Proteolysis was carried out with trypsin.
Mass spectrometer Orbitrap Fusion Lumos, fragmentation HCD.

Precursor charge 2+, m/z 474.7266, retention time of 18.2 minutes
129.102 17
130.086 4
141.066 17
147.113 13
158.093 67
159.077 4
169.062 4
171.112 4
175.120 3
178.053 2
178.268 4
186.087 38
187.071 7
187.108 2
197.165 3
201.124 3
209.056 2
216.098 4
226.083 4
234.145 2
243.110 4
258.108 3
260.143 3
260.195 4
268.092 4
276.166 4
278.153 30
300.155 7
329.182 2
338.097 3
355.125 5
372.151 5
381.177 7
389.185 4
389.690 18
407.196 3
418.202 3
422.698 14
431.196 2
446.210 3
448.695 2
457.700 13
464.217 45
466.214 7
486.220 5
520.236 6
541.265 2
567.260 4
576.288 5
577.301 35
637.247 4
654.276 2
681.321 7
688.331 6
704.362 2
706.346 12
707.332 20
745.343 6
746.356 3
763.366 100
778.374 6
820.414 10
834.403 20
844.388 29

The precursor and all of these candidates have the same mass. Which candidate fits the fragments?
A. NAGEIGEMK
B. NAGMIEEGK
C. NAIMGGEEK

Candidate A.

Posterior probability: 99%
Interpreted peaks: 129.102 is y1-H2O; 130.086 is y1-NH3; 147.113 is y1; 158.093 is a2; 159.077 is int(GE-CO); 169.062 is b2-NH3; 171.112 is int(IG); 186.087 is b2; 187.071 is int(GE); 226.083 is b3-NH3; 243.110 is b3; 258.108 is int(AGE); 260.143 is y2-H2O; 278.153 is y2; 300.155 is int(GEI); 355.125 is b4-NH3; 372.151 is b4; 389.185 is y3-H2O; 407.196 is y3; 431.196 is int(IGEM); 446.210 is y4-H2O; 464.217 is y4; 466.214 is parent-NH3²⁺; 577.301 is y5; 654.276 is b7-NH3; 688.331 is y6-H2O; 706.346 is y6; 763.366 is y7; 834.403 is y8